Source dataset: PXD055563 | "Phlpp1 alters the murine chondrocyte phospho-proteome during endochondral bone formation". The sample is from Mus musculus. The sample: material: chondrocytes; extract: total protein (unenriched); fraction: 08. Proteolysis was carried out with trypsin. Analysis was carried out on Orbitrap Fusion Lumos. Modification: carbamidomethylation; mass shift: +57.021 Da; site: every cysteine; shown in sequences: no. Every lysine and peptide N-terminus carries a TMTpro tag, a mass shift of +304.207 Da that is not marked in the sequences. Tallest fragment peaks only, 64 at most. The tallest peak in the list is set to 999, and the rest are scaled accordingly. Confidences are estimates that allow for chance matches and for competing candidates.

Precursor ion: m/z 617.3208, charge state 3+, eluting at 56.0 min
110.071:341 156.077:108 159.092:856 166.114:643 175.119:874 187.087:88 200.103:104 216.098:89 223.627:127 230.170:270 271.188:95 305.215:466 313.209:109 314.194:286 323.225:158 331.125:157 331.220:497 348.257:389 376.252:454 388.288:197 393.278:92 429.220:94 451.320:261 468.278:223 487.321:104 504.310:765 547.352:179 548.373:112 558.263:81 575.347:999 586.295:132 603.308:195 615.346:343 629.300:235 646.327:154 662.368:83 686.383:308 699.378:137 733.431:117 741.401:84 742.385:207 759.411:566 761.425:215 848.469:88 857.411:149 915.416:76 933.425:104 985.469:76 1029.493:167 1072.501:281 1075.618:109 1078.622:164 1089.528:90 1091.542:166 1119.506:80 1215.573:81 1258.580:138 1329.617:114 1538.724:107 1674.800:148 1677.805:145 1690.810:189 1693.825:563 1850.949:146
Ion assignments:
175.119,y1
331.220,y2
166.114,y2 2+
223.627,y3 2+
646.327,y5
759.411,y6
1089.528,y9
376.252,b1
504.310,b2
575.347,b3
761.425,b4
1091.542,b7
313.209,y2-H2O
314.194,y2-NH3
429.220,y3-NH3
558.263,y4-NH3
629.300,y5-NH3
741.401,y6-H2O
742.385,y6-NH3
857.411,y7-NH3
985.469,y8-NH3
1072.501,y9-NH3
1258.580,y10-NH3
1329.617,y11-NH3
348.257,a1
547.352,a3
733.431,a4
200.103,internal QA
216.098,internal SQ
331.125,internal SQD
159.092,immonium W
305.215,whole tag
First choice: AQAWSQDIAEDRR [confident]
PTMs: only the fixed ones | Cleavages seen: 9 of 12 | Organism: Mus musculus | Observed mass: 1848.941 Da | Order taken from the database: S5-D7, A9-E10